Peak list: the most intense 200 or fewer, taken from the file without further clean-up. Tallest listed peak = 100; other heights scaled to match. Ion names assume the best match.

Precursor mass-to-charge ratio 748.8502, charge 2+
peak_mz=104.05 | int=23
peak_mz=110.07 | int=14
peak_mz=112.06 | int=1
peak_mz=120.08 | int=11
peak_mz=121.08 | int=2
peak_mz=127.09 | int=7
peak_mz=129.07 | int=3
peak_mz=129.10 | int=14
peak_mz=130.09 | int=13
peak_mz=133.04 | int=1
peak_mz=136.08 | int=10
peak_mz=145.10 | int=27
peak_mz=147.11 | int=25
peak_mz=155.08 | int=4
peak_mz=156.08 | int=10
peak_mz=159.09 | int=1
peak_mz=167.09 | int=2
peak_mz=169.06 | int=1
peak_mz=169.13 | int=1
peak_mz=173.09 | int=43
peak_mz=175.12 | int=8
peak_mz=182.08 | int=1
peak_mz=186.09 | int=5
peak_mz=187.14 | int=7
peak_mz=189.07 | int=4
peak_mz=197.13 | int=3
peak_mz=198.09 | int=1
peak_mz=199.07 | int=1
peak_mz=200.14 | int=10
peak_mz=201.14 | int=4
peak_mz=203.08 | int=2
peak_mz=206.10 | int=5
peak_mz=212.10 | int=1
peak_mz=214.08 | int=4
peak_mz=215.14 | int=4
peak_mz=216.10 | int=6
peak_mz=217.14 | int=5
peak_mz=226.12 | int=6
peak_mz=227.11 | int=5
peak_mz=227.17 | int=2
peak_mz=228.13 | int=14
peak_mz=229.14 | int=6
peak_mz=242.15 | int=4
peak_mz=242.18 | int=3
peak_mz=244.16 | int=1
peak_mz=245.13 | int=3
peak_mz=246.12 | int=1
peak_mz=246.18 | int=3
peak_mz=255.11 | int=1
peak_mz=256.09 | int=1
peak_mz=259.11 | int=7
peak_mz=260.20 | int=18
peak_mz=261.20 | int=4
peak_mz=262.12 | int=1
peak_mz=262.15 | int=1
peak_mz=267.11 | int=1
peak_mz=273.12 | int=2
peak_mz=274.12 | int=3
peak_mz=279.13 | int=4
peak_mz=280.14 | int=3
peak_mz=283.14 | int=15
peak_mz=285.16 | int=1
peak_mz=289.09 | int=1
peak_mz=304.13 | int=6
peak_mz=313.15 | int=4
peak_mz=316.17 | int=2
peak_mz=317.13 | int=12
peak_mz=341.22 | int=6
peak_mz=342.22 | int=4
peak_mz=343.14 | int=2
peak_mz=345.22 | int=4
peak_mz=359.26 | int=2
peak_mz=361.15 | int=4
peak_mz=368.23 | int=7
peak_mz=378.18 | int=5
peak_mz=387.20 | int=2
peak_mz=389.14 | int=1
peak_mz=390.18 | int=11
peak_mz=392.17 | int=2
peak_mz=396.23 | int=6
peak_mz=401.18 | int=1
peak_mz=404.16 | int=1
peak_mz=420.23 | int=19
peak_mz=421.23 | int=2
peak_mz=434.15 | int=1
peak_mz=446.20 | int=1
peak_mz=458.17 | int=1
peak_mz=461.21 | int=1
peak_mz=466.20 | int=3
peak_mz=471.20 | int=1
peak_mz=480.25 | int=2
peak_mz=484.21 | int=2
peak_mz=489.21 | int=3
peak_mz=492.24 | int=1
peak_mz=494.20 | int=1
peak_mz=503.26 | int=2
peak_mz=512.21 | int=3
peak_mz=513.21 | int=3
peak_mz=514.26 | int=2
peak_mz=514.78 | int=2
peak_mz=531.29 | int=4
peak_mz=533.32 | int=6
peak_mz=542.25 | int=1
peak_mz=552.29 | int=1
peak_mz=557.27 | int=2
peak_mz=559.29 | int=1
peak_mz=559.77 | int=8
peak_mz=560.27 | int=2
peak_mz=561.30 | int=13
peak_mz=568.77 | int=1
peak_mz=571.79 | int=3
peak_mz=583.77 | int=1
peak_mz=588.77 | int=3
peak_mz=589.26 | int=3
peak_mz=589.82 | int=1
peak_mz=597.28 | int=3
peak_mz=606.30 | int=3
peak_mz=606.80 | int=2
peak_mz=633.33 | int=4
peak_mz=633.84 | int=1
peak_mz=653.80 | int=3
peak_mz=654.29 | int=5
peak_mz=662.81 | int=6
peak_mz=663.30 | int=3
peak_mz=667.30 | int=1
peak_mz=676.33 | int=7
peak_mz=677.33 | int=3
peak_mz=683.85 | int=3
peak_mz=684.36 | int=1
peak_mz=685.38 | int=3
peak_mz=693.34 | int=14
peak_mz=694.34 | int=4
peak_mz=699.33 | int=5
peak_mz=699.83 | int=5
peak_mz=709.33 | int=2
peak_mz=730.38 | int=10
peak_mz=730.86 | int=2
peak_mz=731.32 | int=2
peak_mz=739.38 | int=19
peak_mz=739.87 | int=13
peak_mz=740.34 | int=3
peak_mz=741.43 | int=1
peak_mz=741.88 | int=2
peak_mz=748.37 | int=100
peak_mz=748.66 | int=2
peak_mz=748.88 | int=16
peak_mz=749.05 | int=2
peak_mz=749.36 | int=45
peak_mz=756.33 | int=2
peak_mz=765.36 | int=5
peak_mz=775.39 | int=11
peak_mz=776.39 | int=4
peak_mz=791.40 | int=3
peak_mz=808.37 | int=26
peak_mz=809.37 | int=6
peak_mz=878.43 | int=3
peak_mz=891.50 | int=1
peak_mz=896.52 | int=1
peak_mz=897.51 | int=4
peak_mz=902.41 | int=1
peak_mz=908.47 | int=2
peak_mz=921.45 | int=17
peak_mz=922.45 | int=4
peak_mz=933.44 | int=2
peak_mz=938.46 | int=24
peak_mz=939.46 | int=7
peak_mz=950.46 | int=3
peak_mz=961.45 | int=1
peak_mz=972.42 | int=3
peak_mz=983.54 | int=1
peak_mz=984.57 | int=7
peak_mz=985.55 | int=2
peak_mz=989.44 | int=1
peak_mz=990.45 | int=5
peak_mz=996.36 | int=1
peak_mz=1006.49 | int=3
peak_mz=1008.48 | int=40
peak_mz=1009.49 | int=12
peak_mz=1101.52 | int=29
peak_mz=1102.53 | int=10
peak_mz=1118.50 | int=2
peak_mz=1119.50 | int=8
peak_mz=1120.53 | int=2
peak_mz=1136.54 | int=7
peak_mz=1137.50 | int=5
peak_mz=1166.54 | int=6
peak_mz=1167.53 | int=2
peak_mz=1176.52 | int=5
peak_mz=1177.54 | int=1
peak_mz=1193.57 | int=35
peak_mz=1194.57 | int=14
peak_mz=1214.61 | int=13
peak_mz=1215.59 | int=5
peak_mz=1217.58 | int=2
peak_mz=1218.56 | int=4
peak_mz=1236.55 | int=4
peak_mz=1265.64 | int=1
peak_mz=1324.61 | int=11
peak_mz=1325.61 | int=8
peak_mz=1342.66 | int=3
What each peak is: y1 +K at 147.11, y2 +L at 260.20, y3 +C[Carbamidomethyl] at 420.23, y4 +L at 533.32, y5 +C[Carbamidomethyl] at 693.34, y6 +D at 808.37, y7 +L at 921.45, y8 +S at 1008.48, y9 +Q at 1136.54, y10 +G at 1193.57, y11 +M at 1324.61, y11++ at 662.81, b2 +TA at 173.09, b3 +M at 304.13, b4 +G at 361.15, b5 +Q at 489.21, y1-H2O at 129.10, y1-NH3 at 130.09, y2-H2O at 242.18, y9-H2O++ at 559.77, y10-NH3++ at 588.77, y11-H2O++ at 653.80, y11-NH3++ at 654.29, b2-H2O at 155.08, b4-H2O at 343.14, b5-H2O at 471.20, a2 at 145.10, a5 at 461.21, precursor-NH3++ at 740.34, int GQ at 186.09, int MG at 189.07, int QS-H2O at 198.09, int AM at 203.08, int QS at 216.10, int GQS-H2O at 255.11, int GQS at 273.12, int MGQ at 317.13, int MGQS at 404.16, int C[Carbamidomethyl]LC[Carbamidomethyl] at 434.15, imm(M) at 104.05, imm(C(cam)) at 133.04, y2 M+1 at 261.20, y3 M+1 at 421.23, y9-H2O++ M+1 at 560.27, y5 M+1 at 694.34, y6 M+1 at 809.37, y8 M+1 at 1009.49, y10 M+1 at 1194.57, y11 M+1 at 1325.61
Best match: TAMGQSLDC[Carbamidomethyl]LC[Carbamidomethyl]LK
Est. probability: 99%
Molecular formula: C60H105N17O21S3; Monoisotopic mass: 1495.6833 Da; Explained intensity: 38%; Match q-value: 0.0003; Observed mass: 1495.686 Da

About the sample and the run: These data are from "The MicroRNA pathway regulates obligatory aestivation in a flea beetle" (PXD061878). This one is from Psylliodes chrysocephalus. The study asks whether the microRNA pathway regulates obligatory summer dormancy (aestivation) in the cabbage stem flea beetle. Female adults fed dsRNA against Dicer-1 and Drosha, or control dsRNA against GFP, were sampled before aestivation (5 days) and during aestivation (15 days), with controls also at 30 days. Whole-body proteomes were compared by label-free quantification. The digest was prepared with trypsin. Measured on Q Exactive (HCD).